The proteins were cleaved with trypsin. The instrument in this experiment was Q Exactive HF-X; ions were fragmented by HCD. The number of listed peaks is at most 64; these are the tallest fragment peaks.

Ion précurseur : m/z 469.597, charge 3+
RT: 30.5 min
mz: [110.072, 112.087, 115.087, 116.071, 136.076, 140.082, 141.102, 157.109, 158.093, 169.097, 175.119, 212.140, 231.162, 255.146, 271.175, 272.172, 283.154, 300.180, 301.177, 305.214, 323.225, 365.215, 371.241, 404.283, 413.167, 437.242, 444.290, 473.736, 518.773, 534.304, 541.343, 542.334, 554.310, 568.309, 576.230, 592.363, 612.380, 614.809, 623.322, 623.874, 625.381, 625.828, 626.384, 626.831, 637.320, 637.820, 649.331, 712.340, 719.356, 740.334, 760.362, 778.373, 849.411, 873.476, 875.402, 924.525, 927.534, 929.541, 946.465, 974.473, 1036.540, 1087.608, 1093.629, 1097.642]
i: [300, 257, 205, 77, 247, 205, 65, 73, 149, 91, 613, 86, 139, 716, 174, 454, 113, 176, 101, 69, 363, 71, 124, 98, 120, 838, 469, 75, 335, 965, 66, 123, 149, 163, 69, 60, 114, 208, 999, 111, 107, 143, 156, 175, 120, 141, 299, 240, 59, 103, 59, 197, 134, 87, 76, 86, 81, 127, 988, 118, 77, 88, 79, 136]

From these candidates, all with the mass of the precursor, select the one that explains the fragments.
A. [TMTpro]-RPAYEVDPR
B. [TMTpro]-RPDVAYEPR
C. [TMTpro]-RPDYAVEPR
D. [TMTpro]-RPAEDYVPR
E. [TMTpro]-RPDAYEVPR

D: [TMTpro]-RPAEDYVPR. Tally of matched b and y ions: 8 for A, 7 for B, 7 for C, 15 for D and 10 for E.

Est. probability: 0.99
Fragment ions: 175.119 (y1), 272.172 (y2), 371.241 (y3), 534.304 (y4), 649.331 (y5), 778.373 (y6), 849.411 (y7), 946.465 (y8), 473.736 (y8^2), 231.162 (b1^2), 873.476 (b5), 437.242 (b5^2), 1036.540 (b6), 518.773 (b6^2), 568.309 (b7^2), 157.109 (y1-H2O), 158.093 (y1-NH3), 255.146 (y2-NH3), 760.362 (y6-H2O), 541.343 (b2-NH3), 271.175 (b2-NH3^2), 612.380 (b3-NH3), 141.102 (internal PA-CO), 169.097 (internal PA), 413.167 (internal PAED), 576.230 (internal PAEDY), 112.087 (imm(R-NH3)), 136.076 (imm(Y)), 305.214 (cleaved tag)